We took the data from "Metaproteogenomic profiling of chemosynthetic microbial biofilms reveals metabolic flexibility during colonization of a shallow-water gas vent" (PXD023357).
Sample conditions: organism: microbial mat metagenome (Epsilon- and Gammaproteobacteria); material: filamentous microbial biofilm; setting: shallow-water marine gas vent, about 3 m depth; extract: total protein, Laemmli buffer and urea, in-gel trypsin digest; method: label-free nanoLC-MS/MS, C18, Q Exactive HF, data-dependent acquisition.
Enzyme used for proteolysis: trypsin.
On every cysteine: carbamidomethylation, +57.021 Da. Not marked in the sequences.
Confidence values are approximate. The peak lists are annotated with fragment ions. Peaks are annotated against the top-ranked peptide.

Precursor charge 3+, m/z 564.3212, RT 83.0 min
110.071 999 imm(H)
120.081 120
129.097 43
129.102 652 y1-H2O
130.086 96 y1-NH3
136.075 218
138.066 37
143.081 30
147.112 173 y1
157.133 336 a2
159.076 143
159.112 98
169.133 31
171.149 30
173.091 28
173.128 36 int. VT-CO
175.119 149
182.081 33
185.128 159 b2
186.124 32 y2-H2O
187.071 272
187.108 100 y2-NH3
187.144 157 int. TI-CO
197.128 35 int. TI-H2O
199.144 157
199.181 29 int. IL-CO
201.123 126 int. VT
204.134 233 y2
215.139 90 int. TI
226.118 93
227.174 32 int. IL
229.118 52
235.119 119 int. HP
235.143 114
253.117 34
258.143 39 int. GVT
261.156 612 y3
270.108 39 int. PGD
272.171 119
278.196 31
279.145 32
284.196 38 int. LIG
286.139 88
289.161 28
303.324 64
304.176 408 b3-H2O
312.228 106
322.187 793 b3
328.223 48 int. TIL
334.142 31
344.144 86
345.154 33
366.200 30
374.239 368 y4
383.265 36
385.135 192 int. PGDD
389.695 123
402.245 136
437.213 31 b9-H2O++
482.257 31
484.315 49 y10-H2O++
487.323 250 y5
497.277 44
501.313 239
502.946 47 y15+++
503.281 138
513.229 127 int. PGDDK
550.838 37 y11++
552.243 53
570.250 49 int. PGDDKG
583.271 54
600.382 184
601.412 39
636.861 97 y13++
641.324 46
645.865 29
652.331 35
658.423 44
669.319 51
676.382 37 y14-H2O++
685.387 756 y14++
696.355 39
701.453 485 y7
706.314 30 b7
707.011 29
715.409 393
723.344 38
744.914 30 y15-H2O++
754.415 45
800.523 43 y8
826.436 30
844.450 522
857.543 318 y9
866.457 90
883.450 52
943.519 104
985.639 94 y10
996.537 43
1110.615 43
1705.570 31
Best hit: ALHPGDDKGVTILIGGK (near certain)
Chemical formula: C75H127N21O23
Calculated monoisotopic mass: 1689.9414 Da
Precursor mass error: +0.2 ppm
Share of listed intensity explained: 62%
Backbone bonds with an ion: 13 of 16
Residues whose order the peaks leave open: A1-L2, G5-D6, T11-I12